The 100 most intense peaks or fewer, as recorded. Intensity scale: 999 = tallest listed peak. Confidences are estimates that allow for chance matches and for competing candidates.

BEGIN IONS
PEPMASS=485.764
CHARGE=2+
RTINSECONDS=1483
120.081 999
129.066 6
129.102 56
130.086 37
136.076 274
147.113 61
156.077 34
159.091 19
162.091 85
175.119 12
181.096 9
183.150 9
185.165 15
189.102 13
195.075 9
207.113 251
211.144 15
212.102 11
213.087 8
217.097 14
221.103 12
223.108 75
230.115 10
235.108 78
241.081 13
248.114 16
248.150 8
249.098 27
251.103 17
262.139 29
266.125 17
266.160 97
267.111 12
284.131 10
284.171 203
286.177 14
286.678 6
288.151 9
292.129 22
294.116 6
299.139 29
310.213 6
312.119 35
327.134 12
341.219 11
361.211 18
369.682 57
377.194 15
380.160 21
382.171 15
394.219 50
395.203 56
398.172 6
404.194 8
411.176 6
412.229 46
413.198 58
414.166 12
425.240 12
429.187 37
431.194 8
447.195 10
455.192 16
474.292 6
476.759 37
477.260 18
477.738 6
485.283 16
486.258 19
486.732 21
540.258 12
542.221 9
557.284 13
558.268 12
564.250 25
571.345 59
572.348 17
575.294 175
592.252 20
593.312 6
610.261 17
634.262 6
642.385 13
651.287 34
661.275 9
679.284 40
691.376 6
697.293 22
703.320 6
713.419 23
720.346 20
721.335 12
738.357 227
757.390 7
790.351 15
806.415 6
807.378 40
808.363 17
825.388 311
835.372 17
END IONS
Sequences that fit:
- QEAAPLVDK	0.90
Cleavages seen: 7 of 8
Source protein: Apolipoprotein A-II (apoa2, A0A8C4DAE6)
Position in protein: 96-104
Observed mass: 969.513 Da
Residues the ladder does not order: Q1-E2
Matched peaks:
129.102,y1-H2O
130.086,y1-NH3
147.113,y1
230.115,a2
241.081,b2-NH3
262.139,y2
286.177,y5++
286.678,y5++ 13C
312.119,b3-NH3
361.211,y3
382.171,b4-H2O
474.292,y4
476.759,parent-H2O++
477.260,parent-H2O++ 13C
571.345,y5
572.348,y5 13C
642.385,y6
691.376,b7-H2O
713.419,y7

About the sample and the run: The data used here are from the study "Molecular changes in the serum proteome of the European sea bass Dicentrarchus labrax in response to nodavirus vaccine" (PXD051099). Sampled organism(s): Dicentrarchus labrax. Experimental condition: material: blood serum. Enzymatic digestion was performed using trypsin. The spectra were recorded on Orbitrap Exploris 480.